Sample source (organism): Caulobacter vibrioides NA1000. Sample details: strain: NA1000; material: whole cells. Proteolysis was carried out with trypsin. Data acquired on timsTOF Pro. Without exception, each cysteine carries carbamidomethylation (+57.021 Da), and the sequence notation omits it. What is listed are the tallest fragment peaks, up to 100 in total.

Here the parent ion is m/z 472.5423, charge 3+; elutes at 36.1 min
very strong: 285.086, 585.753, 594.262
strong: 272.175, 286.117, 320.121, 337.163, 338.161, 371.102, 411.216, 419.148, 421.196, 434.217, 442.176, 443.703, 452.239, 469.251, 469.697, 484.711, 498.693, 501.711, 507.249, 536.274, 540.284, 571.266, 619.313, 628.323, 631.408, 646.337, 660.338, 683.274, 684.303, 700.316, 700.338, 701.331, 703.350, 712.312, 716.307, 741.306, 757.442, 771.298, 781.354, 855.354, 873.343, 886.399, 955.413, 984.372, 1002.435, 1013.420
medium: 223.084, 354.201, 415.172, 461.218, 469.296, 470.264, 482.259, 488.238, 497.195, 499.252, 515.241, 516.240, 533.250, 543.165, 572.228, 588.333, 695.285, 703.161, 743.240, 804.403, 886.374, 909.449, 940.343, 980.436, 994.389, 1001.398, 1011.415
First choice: DLWDWCAQHGK
Estimated probability: 0.99
Molecular formula: C63H86N18O18S; Mass error: -2.6 ppm; Bonds covered: 5 of 10; From protein: ADP-L-glycero-D-manno-heptose-6-epimerase (hldD, A0A0H3C831); Position in protein: 103-113; Protein's organism: Caulobacter vibrioides; Stretches of unproven order: D1-L2, W3-D4, Q8-K11
Explained peaks:
mz,ion
469.251,y4
540.284,y5
700.316,y6
886.399,y7
443.703,y7^2+
594.262,y9^2+
716.307,b5
585.753,y9-NH3^2+